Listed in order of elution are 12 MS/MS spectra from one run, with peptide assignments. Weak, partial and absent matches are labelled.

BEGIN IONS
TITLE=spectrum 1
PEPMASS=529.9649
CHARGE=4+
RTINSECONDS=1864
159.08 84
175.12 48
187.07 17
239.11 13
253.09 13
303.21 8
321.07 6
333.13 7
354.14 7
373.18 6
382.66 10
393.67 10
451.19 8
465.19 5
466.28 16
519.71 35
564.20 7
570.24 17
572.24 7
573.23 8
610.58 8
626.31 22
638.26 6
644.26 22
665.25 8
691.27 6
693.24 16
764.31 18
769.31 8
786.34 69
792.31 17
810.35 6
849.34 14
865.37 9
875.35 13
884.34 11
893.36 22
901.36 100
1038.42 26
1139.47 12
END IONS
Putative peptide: DATDRC[+57.0215]C[+57.0215]VTHDC[+57.0215]C[+57.0215]YKR
Posterior probability: 99%
Peak annotations: {"y1": 175.12, "y2": 303.21, "y3": 466.28, "y4": 626.31, "y5": 786.34, "y5++": 393.67, "y6": 901.36, "y6++": 451.19, "y7": 1038.42, "y7++": 519.71, "y8": 1139.47, "y8++": 570.24, "y12+++": 572.24, "y13+++": 610.58, "y14+++": 644.26, "b2": 187.07, "y5-NH3": 769.31, "y6-NH3": 884.34, "y12-NH3++": 849.34, "a2": 159.08, "internal-TH": 239.11, "internal-HD": 253.09, "internal-C[+57.0215]C[+57.0215]": 321.07, "internal-THD": 354.14, "internal-TDR": 373.18}

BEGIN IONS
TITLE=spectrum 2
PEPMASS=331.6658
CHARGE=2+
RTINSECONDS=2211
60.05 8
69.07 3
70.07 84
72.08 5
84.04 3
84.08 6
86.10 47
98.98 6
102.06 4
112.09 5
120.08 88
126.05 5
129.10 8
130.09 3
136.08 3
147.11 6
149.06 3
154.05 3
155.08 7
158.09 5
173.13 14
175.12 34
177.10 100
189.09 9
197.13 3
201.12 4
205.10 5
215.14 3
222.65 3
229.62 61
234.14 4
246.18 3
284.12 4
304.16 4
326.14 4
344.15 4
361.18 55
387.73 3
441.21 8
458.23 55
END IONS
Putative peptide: no reliable match

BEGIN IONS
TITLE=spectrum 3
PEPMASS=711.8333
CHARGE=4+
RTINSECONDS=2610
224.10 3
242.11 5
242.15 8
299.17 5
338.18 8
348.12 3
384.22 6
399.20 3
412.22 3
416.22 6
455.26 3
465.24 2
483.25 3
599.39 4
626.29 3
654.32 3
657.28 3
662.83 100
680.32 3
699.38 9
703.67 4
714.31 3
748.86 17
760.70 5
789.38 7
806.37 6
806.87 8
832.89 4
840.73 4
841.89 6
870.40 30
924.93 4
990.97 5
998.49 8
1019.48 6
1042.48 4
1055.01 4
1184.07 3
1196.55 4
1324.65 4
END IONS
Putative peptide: none found

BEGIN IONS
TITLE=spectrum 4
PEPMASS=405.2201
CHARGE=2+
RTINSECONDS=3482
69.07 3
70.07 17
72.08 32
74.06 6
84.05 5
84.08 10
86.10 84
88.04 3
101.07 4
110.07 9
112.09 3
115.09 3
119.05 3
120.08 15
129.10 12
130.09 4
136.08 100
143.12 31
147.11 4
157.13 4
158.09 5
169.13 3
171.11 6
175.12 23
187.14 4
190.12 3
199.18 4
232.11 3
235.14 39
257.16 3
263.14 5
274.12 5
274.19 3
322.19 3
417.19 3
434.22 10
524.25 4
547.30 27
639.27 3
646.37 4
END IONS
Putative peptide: unknown

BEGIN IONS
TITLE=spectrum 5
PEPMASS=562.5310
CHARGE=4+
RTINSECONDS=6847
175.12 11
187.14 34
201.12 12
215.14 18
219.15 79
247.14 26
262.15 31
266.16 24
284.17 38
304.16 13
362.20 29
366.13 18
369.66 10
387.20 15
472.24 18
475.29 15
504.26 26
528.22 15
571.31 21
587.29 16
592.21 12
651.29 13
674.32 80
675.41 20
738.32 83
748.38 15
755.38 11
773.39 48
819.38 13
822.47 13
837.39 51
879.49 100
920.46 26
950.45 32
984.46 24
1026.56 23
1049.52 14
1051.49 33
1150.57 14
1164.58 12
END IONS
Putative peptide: LTSDYLKEVDVFVSM[+15.9949]GYHK
Posterior probability: 90%
Peak annotations: {"y2": 284.17, "y4": 504.26, "y5": 651.29, "y6": 738.32, "y6++": 369.66, "y7": 837.39, "y8": 984.46, "b2": 215.14, "b10": 1164.58, "y2-H2O": 266.16, "y5-CH4SO": 587.29, "y6-CH4SO": 674.32, "y7-CH4SO": 773.39, "y7-H2O": 819.38, "y8-CH4SO": 920.46, "a2": 187.14, "internal-SDY": 366.13, "internal-KEVD": 472.24}

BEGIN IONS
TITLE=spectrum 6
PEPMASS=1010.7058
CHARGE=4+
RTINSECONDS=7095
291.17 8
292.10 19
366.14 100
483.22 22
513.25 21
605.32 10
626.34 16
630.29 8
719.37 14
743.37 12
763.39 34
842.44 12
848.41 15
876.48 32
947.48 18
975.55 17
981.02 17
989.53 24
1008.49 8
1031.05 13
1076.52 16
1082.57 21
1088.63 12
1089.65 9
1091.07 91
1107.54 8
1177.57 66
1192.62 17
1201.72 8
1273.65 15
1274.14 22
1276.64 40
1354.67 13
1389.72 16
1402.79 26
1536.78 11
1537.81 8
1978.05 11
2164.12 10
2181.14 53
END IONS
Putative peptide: none found

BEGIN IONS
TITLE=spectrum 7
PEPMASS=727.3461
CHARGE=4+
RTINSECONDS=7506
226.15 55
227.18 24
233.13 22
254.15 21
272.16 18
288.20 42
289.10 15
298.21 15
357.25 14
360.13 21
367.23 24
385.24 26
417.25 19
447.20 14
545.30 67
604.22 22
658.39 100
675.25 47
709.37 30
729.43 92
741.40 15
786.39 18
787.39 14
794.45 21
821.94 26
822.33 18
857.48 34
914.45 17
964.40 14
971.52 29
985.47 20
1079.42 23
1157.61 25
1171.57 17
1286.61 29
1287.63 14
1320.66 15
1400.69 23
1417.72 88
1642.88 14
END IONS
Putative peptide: GQPSMC[+57.0215]QAFAADPKPYWNQALQELR
Posterior probability: 90%
Peak annotations: {"y2": 288.20, "y3": 417.25, "y4": 545.30, "y5": 658.39, "y6": 729.43, "y7": 857.48, "y8": 971.52, "y9": 1157.61, "y10": 1320.66, "y11": 1417.72, "y11++": 709.37, "y13": 1642.88, "y13++": 821.94, "y11-NH3": 1400.69, "internal-PK": 226.15, "internal-C[+57.0215]Q": 289.10, "internal-C[+57.0215]QA": 360.13, "internal-PSMC[+57.0215]Q": 604.22, "internal-PSMC[+57.0215]QA": 675.25, "internal-PKPYWN": 786.39}

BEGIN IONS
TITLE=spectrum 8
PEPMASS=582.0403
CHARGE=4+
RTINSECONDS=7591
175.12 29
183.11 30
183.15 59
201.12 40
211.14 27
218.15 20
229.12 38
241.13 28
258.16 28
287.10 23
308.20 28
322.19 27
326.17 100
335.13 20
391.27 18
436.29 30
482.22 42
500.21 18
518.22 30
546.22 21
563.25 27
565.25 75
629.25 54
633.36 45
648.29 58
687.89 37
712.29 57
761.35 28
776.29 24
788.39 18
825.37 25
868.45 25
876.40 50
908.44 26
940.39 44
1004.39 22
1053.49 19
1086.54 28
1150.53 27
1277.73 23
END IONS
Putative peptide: LDGNYLKPPIPLDLM[+15.9949]M[+15.9949]C[+57.0215]FR
Posterior probability: 90%
Peak annotations: {"y1": 175.12, "y2": 322.19, "y3": 482.22, "y4": 629.25, "y5": 776.29, "y7": 1004.39, "b2": 229.12, "b5": 563.25, "y4-CH4SO": 565.25, "y5-CH4SO": 712.29, "y6-CH4SO": 825.37, "y7-CH4SO": 940.39, "y8-CH4SO": 1053.49, "y9-CH4SO": 1150.53, "b5-NH3": 546.22, "a2": 201.12, "internal-DGN": 287.10, "internal-PPI": 308.20, "internal-PLD": 326.17, "internal-GNY": 335.13, "internal-LKPP": 436.29, "internal-PPIPLD": 633.36}

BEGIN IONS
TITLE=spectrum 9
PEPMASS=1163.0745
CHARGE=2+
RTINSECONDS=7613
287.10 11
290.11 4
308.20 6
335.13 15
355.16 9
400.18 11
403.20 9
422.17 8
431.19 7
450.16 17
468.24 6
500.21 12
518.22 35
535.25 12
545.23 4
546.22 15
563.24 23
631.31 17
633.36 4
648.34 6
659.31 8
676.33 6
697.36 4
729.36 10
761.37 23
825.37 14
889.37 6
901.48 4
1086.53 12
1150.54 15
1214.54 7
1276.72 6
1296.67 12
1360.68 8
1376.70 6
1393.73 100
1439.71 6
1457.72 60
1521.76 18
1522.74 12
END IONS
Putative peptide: LDGNYLKPPIPLDLM[+15.9949]M[+15.9949]C[+57.0215]FR
Posterior probability: 90%
Peak annotations: {"y6": 889.37, "y9": 1214.54, "y12++": 761.37, "b4": 400.18, "b5": 563.24, "b6": 676.33, "b8": 901.48, "y6-CH4SO": 825.37, "y9-CH4SO": 1150.54, "y11-CH4SO": 1360.68, "y12-CH4SO": 1457.72, "y12-CH4SO++": 729.36, "b5-H2O": 545.23, "b5-NH3": 546.22, "b6-NH3": 659.31, "a5": 535.25}

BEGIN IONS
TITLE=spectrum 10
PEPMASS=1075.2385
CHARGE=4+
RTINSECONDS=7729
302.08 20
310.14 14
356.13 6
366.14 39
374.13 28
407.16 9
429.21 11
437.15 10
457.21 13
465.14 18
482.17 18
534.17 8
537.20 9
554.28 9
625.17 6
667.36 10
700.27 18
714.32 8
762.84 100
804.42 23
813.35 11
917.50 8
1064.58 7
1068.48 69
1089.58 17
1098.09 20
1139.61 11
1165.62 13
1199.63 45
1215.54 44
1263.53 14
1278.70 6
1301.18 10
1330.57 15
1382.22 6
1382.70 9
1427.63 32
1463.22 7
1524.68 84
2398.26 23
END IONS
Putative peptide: no reliable match

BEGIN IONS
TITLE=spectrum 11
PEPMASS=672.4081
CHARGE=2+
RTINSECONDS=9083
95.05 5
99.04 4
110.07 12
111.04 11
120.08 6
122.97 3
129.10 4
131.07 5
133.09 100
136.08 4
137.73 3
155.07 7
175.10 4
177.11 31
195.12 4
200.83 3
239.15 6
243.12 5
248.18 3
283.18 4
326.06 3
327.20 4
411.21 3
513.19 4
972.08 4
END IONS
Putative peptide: not identified

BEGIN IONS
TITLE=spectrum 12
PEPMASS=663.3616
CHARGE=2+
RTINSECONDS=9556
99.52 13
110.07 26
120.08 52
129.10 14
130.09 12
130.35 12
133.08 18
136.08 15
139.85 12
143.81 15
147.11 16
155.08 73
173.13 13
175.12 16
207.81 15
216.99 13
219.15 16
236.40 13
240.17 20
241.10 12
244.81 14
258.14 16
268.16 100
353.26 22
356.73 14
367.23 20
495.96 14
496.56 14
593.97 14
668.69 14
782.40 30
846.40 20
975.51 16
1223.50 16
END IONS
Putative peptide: not identified

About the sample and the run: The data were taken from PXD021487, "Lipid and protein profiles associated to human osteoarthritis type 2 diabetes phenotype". Sample: Homo sapiens. Human articular cartilage from osteoarthritis patients with or without type 2 diabetes was profiled to find protein (and lipid) differences linked to the metabolic osteoarthritis/diabetes phenotype. The proteomic part uses label-free shotgun LC-MS/MS of cartilage digests. Experimental condition: material: cartilage tissue; clinical group: osteoarthritis; extract: tryptic peptide digest. Proteolytic enzyme: trypsin. These are HCD spectra acquired on Q Exactive.